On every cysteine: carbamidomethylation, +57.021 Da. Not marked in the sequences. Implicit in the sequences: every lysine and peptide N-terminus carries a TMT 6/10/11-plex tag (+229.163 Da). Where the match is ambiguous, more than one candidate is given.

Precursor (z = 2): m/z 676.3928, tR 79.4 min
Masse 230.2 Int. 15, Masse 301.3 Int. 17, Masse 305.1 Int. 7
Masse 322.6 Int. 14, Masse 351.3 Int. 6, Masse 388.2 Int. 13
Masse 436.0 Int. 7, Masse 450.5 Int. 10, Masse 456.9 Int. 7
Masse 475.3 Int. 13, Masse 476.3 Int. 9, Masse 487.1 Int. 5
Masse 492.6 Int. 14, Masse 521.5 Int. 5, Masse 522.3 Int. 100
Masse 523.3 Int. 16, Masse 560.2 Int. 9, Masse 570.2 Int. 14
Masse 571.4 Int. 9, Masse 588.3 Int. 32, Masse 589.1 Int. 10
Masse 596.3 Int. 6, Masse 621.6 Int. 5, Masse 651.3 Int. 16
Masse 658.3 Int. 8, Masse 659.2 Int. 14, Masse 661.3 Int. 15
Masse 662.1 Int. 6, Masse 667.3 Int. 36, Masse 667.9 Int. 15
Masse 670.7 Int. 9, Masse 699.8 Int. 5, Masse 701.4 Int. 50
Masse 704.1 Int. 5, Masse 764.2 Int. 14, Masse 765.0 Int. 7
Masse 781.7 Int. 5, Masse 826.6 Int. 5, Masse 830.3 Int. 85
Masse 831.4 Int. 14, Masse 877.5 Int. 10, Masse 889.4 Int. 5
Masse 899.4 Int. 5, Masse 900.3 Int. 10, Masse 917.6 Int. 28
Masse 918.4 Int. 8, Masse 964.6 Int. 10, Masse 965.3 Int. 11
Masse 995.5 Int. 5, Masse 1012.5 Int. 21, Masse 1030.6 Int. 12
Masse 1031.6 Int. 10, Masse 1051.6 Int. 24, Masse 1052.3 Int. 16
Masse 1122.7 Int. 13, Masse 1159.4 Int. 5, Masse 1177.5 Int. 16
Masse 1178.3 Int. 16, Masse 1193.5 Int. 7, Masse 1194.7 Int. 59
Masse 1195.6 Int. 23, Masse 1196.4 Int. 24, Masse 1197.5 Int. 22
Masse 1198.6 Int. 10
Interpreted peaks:
y4: 522.3
y5: 651.3
y6: 764.2
y7: 877.5
y8: 964.6
y9: 1051.6
b1: 301.3
b2: 388.2
b3: 475.3
b4: 588.3
b5: 701.4
b6: 830.3
b7: 917.6
b8: 1030.6
b9: 1177.5
y2-NH3: 305.1
b4-H2O: 570.2
b7-H2O: 899.4
b8-H2O: 1012.5
precursor-H2O++: 667.3
y4 13C: 523.3
b4 13C: 589.1
y6 13C: 765.0
b6 13C: 831.4
b7 13C: 918.4
b8 13C: 1031.6
Best hit: ASSILESLFR, probability 99%
Modifications: only the fixed ones; Calculated monoisotopic mass: 1350.7710 Da; Mass error: +0.0 ppm; Bonds covered: 9 of 9; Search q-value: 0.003; Protein: Ubiquitin carboxyl-terminal hydrolase 24 (USP24, Q9UPU5); Position in protein: 1154-1163; Precursor neutral mass: 1350.771 Da; Cleavage: one end was not made by the enzyme; Stretches of unproven order: none

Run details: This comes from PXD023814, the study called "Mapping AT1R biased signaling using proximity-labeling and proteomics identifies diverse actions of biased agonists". This one is from Homo sapiens. The enzyme used for digestion was trypsin. How were the ions fragmented? By CID. Fragments were measured at unit resolution, so match them within 0.5 m/z.